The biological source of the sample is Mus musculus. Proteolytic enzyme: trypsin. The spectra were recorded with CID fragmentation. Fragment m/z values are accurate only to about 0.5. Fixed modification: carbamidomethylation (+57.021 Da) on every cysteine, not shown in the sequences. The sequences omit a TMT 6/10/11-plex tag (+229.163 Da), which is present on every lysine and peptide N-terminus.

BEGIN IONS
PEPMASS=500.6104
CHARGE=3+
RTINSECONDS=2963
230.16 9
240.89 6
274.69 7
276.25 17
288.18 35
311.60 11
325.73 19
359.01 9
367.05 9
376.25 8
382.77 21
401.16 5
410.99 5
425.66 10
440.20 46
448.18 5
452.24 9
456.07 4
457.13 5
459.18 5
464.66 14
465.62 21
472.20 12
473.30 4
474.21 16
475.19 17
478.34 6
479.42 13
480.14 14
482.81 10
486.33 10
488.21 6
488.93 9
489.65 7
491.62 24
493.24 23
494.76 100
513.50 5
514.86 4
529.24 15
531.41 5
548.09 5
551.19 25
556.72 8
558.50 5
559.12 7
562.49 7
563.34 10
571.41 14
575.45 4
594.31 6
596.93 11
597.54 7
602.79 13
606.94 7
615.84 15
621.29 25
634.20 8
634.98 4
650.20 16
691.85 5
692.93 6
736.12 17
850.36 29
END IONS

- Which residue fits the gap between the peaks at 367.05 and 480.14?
  The spacing of 113.09 matches leucine or isoleucine (L/I), whose residue mass is 113.08.

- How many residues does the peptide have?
  11 amino acid residues.

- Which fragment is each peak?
  - y3, 359.01
- y4, 474.21
- y5, 621.29
- y6, 736.12
- y7, 850.36
- y7++, 425.66
- y8++, 475.19
- b1, 367.05
- b2, 480.14
- b3, 551.19
- b3++, 276.25
- b4, 650.20
- b4++, 325.73
- b5++, 382.77
- b6++, 440.20
- b8++, 571.41
- y4-H2O, 456.07
- y4-NH3, 457.13
- a2, 452.24
- prec-H2O+++, 494.76

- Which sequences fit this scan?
  HLAVNDFDLAR (confident, 99%)

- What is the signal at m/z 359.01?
  m/z 359.01 = y3; the last 3 residues (LAR), charge 1+.

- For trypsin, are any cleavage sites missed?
  None present.

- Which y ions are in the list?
  y3, y4, y5, y6, y7 and y8.